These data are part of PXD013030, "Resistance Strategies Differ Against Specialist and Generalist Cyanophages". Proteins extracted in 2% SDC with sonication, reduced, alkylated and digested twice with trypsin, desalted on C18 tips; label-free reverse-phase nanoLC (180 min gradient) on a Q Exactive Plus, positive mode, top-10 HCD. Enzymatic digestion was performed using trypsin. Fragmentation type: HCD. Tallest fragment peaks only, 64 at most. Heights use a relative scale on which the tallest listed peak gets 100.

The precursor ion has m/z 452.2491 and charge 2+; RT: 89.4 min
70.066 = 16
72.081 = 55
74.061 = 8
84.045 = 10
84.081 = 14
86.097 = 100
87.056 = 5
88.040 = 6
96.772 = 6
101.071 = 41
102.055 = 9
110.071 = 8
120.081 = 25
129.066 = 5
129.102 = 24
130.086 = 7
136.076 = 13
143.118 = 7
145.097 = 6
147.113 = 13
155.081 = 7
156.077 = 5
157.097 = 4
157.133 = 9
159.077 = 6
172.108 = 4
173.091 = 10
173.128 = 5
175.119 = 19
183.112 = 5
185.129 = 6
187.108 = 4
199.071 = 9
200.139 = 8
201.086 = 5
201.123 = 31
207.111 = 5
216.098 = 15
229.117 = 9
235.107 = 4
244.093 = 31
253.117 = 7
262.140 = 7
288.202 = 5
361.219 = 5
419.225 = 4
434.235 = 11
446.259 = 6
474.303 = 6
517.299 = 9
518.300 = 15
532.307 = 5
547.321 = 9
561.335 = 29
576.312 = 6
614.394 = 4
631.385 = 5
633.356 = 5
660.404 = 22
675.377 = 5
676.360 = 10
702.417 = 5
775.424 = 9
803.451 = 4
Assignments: [(175.119, "y1"), (361.219, "y3"), (474.303, "y4"), (561.335, "y5"), (660.404, "y6"), (775.424, "y7"), (129.066, "b1"), (244.093, "b2"), (101.071, "a1"), (216.098, "a2"), (173.128, "internal SL-28"), (183.112, "internal SL-18"), (187.108, "internal VS"), (201.123, "internal SL"), (72.081, "immonium V"), (86.097, "immonium L/I"), (88.040, "immonium D")]
Peptide candidates:
  (cam)-ADVSLSVR (0.80)
Neutral mass: 902.484 Da